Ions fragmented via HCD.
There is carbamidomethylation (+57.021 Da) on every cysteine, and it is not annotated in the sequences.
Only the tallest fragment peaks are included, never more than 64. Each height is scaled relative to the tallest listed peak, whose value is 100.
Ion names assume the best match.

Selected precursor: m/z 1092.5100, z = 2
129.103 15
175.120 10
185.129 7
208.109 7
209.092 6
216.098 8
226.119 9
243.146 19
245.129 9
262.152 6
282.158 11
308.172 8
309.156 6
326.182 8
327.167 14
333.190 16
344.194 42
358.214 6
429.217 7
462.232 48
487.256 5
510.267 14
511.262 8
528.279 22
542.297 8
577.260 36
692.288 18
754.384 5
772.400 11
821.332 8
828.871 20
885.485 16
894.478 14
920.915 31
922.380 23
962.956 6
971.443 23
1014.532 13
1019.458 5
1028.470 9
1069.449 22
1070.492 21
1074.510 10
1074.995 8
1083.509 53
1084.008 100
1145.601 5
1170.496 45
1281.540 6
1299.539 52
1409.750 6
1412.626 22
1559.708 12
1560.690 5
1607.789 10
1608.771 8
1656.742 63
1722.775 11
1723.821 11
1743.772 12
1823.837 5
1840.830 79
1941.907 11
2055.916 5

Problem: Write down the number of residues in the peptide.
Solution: Residues: 19.

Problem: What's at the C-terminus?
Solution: Arginine, i.e. R.

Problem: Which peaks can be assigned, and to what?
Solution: 175.120 y1 +R, 262.152 y2 +S, 333.190 y3 +A, 462.232 y4 +E, 577.260 y5 +D, 692.288 y6 +D, 821.332 y7 +E, 922.380 y8 +T, 1069.449 y9 +F, 1170.496 y10 +T, 1299.539 y11 +E, 1412.626 y12 +I, 1559.708 y13 +F, 1656.742 y14 +P, 828.871 y14^2+, 1743.772 y15 +S, 1840.830 y16 +P, 920.915 y16^2+, 971.443 y17^2+ +T, 2055.916 y18 +N, 1028.470 y18^2+, 243.146 b2 +KN, 344.194 b3 +T, 528.279 b5 +PS, 772.400 b7 +PF, 885.485 b8 +I, 1014.532 b9 +E, 1722.775 b15, 245.129 y2-NH3, 1281.540 y11-H2O, 1019.458 y18-H2O^2+, 226.119 b2-NH3, 326.182 b3-H2O, 327.167 b3-NH3, 510.267 b5-H2O, 754.384 b7-H2O, 1083.509 p-H2O^2+, 1084.008 p-NH3^2+, 216.098 NT internal, 358.214 PFI internal, 429.217 PSPF internal, 487.256 PFIE internal, 542.297 PSPFI internal

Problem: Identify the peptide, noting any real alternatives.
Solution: KNTPSPFIETFTEDDEASR (very strong, 99%)

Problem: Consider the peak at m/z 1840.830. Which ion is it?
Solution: At m/z 1840.830 the ion is y16, which denotes the last 16 residues (PSPFIETFTEDDEASR), charge 1+.

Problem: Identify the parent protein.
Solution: Glutamate--cysteine ligase catalytic subunit (GCLC, P48506), residues 211 to 229.

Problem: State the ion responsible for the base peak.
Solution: The m/z 1084.008 peak is p-NH3^2+, meaning the whole peptide after loss of ammonia.

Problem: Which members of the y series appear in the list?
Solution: y1, y2, y3, y4, y5, y6, y7, y8, y9, y10, y11, y12, y13, y14, y15, y16, y17 and y18.